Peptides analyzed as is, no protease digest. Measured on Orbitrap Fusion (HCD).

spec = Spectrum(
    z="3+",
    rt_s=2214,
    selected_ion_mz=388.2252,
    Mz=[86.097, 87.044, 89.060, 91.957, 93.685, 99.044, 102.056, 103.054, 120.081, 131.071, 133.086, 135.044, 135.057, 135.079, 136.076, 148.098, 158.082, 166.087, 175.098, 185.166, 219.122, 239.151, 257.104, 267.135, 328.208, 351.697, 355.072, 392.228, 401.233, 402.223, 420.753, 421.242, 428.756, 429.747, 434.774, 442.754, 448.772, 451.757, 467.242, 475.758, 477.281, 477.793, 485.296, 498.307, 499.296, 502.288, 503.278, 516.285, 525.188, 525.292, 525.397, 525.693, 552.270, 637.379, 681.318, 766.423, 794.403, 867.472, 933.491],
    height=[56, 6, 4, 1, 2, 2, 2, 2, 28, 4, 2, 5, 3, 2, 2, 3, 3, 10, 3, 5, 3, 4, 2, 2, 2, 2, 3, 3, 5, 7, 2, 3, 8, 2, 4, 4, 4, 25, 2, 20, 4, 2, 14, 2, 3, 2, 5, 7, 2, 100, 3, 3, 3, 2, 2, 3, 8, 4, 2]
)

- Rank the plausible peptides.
  1. IVRLERETF - confident

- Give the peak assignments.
  y8^2 at 525.292, Imm-L/I at 86.097, Imm-F at 120.081, y7^2 at 475.758, y1 at 166.087, y6 at 794.403, y8-18^2 at 516.285, a2 at 185.166, b7^2 at 448.772, y4 at 552.270, b8^2 at 499.296, y7-17 at 933.491, y5 at 681.318, y7-17^2 at 467.242, Imm-E at 102.056, int. VRLE at 498.307, y2 at 267.135

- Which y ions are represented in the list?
  y1, y2, y4, y5, y6, y7 and y8.

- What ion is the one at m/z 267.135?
  At m/z 267.135: y2, corresponding to the last 2 residues (TF), charge 1+.

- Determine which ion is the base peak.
  The annotation at m/z 525.292 is y8^2, which stands for the last 8 residues (VRLERETF), charge 2+.